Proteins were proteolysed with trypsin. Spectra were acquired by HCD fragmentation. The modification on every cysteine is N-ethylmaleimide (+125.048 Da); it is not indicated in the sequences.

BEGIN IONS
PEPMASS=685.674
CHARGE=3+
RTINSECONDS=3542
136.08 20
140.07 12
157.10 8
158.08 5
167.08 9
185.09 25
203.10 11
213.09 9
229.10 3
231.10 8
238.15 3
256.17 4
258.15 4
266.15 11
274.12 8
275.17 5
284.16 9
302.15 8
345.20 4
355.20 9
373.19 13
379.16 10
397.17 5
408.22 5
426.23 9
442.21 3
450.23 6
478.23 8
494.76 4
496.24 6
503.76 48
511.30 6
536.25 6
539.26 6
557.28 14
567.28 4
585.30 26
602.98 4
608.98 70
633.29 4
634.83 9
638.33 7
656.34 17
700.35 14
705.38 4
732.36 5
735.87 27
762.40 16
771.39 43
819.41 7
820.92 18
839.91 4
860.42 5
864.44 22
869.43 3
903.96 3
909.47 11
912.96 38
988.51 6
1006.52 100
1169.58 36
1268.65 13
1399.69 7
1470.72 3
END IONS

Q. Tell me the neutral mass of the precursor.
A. 2054.000 Da = 3 × (m/z − 1.00728).

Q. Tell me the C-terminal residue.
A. Lysine [K].

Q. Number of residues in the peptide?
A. A total of 19 residues.

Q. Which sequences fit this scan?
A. ETPSVAAMVYPFGGHHVQK
Match confidence: secure, 99%

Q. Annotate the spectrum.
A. 136.08: immonium Y, 157.10: int(PS-CO), 167.08: int(PS-H2O), 185.09: int(PS), 203.10: a2, 213.09: b2-H2O, 231.10: b2, 258.15: y2-NH3, 266.15: int(PSV-H2O), 274.12: int(AAM), 275.17: y2, 284.16: int(PSV), 302.15: int(AMV), 355.20: int(PSVA), 373.19: y7-NH3++, 397.17: b4-H2O, 426.23: int(PSVAA), 496.24: b5-H2O, 503.76: y9++, 511.30: y4, 557.28: int(PSVAAM), 567.28: b6-H2O, 608.98: y17+++, 633.29: int(PFGGHH), 634.83: y11++, 700.35: y12++, 705.38: y6, 735.87: y13++, 762.40: y7, 771.39: y14++, 820.92: y15++, 864.44: y16++, 903.96: y17-H2O++, 909.47: y8, 912.96: y17++, 1006.52: y9, 1169.58: y10, 1268.65: y11, 1399.69: y12, 1470.72: y13